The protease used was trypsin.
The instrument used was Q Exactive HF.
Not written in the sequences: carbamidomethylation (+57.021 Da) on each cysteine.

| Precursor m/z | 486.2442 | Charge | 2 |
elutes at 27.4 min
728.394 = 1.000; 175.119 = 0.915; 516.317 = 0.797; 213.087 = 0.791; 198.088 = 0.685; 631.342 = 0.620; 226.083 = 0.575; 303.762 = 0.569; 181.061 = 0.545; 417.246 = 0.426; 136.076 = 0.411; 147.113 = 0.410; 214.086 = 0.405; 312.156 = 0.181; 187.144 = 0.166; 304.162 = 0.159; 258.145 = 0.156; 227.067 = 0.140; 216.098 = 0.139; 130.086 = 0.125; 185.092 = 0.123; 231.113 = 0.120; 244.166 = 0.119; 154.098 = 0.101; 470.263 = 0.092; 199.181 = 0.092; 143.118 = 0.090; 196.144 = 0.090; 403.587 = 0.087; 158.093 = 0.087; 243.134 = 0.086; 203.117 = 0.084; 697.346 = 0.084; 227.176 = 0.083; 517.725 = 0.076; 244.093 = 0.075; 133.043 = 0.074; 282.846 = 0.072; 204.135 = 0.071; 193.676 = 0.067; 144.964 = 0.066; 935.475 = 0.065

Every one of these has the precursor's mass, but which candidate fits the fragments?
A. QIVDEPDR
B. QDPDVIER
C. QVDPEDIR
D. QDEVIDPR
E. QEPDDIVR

B

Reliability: confident, 99%
Assigned peaks: y1-NH3 at 158.093; y1 at 175.119; int. DP-CO at 185.092; int. DP at 213.087; a2 at 216.098; b2-H2O at 226.083; b2-NH3 at 227.067; int. IE at 243.134; b2 at 244.093; y2 at 304.162; int. PDV at 312.156; y3 at 417.246; y4 at 516.317; y5 at 631.342; y6 at 728.394